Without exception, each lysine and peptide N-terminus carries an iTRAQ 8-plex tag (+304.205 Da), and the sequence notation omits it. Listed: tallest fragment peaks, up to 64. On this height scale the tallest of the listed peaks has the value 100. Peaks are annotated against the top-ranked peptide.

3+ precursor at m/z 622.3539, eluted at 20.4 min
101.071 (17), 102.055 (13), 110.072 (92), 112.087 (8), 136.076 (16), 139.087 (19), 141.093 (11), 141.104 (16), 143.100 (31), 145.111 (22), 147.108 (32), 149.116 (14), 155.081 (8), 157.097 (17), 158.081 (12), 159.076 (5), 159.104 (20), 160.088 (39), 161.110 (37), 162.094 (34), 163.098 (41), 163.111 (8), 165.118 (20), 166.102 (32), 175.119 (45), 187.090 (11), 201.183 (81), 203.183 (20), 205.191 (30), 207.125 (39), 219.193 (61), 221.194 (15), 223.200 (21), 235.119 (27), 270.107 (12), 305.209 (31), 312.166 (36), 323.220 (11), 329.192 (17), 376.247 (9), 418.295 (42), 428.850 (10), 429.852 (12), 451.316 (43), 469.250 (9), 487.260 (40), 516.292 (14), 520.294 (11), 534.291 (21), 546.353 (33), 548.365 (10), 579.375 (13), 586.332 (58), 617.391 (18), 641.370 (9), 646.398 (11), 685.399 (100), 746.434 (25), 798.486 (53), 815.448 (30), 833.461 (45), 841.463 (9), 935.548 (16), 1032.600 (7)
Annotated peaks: 175.119 is y1 +R; 329.192 is y3 +PG; 487.260 is y5 +GT; 586.332 is y6 +V; 685.399 is y7 +V; 798.486 is y8 +I; 935.548 is y9 +H; 1032.600 is y10 +P; 418.295 is b1 +L; 546.353 is b2 +Q; 617.391 is b3 +A; 746.434 is b4 +E; 833.461 is b5 +S; 534.291 is b7^2 +PH; 312.166 is y3-NH3; 469.250 is y5-H2O; 815.448 is b5-H2O; 155.081 is int PG; 157.097 is int VG; 159.076 is int GT; 207.125 is int PH-CO; 235.119 is int PH; 101.071 is Imm-Q; 102.055 is Imm-E; 110.072 is Imm-H; 112.087 is Imm-R-NH3
Ranking:
* LQAESPHIVVGTPGR (prob. 99%)
Theoretical neutral mass: 1864.0473 Da
Matched intensity: 49%
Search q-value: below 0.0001
Observed mass: 1864.040 Da
Residues whose order the peaks leave open: G11-T12, P13-G14

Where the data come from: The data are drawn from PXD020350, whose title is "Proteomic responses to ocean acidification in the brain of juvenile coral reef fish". The sample material stems from Acanthochromis polyacanthus. Recorded for this sample: material: whole brain; time: juvenile, 5 weeks old; extract: protein, tryptic peptides, SCX fractionated; mixed channels: control and elevated CO2 (short-term, long-term, inter-generational) for sensitive and tolerant parental phenotypes. Enzymatic digestion was performed using trypsin. What were the spectra measured on? Q Exactive HF.